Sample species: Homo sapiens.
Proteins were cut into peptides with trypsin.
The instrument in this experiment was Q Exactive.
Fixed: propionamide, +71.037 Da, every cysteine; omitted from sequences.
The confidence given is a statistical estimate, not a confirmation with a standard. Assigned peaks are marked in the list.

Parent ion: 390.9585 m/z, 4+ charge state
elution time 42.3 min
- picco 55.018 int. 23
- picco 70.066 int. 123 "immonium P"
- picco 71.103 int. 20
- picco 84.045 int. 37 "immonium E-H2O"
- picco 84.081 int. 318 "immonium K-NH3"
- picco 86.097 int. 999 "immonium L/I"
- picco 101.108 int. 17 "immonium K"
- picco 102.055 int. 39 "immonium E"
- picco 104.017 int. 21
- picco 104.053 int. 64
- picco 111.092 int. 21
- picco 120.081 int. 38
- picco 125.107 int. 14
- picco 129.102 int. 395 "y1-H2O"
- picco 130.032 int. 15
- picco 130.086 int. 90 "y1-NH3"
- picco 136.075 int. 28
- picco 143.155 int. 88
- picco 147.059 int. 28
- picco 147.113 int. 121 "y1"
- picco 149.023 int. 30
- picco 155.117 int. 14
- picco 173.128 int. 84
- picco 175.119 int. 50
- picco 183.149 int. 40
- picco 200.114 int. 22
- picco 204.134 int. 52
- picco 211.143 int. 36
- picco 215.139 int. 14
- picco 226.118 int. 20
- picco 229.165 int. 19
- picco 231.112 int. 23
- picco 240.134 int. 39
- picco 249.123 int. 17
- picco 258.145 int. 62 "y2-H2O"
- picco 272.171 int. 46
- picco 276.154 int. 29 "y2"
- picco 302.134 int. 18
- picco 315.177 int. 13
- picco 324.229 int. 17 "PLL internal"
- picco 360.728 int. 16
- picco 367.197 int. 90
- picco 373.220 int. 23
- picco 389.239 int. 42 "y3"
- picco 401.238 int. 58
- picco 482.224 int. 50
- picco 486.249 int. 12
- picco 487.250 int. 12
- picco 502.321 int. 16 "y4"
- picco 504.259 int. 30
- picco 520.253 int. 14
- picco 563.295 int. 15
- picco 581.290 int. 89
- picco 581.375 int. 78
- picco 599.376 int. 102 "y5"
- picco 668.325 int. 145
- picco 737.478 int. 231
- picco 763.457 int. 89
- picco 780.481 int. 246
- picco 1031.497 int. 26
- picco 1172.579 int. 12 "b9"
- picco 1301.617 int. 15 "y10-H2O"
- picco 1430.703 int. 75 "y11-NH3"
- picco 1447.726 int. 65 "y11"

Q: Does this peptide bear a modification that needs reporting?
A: Nope.

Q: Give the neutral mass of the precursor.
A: The m/z less the proton mass (1.00728), all multiplied by 4, is 1559.805 Da.

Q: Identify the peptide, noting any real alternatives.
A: LKECCDKPLLEK
ID confidence: 99%

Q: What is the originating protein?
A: Albumin (ALB, P02769, Bos taurus), residues 298 to 309.